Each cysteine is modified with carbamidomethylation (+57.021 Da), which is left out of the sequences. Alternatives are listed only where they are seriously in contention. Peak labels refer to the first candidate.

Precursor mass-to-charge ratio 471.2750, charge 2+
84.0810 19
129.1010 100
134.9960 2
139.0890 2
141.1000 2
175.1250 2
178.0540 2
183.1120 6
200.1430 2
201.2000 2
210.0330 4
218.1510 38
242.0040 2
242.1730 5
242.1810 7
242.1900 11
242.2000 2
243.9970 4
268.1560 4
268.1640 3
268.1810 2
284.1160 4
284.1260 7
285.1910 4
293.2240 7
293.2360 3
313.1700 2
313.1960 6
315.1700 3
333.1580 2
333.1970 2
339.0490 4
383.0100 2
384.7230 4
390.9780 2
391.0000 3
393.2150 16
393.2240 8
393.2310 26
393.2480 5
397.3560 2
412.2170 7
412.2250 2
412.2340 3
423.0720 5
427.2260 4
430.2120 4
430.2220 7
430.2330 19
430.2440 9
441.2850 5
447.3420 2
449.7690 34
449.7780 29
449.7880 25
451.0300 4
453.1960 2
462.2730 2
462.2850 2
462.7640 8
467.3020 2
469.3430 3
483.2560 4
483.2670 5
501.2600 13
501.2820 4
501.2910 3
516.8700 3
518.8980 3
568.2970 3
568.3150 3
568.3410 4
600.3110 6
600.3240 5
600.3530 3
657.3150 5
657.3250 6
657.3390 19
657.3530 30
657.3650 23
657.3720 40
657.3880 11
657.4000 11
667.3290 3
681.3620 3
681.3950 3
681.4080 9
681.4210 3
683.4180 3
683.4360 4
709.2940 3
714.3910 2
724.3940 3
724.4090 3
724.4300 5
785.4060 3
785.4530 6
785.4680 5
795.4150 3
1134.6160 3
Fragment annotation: {"129.1010": "a1", "218.1510": "y2", "657.3530": "y7", "393.2310": "y8++", "84.0810": "imm(K-NH3)", "430.2330": "y4", "501.2600": "y5", "462.7640": "parent-NH3++", "284.1260": "int APD", "412.2170": "y4-H2O", "785.4530": "y8", "441.2850": "b4", "600.3240": "y6", "483.2560": "y5-H2O", "384.7230": "y8-NH3++", "285.1910": "b2", "315.1700": "y3-H2O", "724.3940": "b7", "268.1640": "b2-NH3", "462.2730": "parent-H2O++"}
Best hit: [Carbamyl]-LKGVAPDAK
Confidence: fairly high, 90%
Formula: C41H72N12O13
Theoretical neutral mass: 940.5342 Da
Explained intensity: 39%
Cleavages seen: 6 of 8
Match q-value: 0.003

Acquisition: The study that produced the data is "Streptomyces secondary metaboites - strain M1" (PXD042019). Sample source (organism): Streptomyces globisporus. A Streptomyces globisporus isolate (strain M1) from the rhizosphere of a traditional medicinal plant was characterised as a source of antimicrobial secondary metabolites. Its intracellular proteome from mycelium of a three-day broth culture was profiled by a single label-free shotgun proteomics run. Conditions of this sample: strain: M1 (rhizosphere isolate); material: mycelium (intracellular proteins); time: 3 days; extract: tryptic/Lys-C peptides of TCA-precipitated protein. The digestion used trypsin. Tandem mass spectra were obtained on TripleTOF 5600.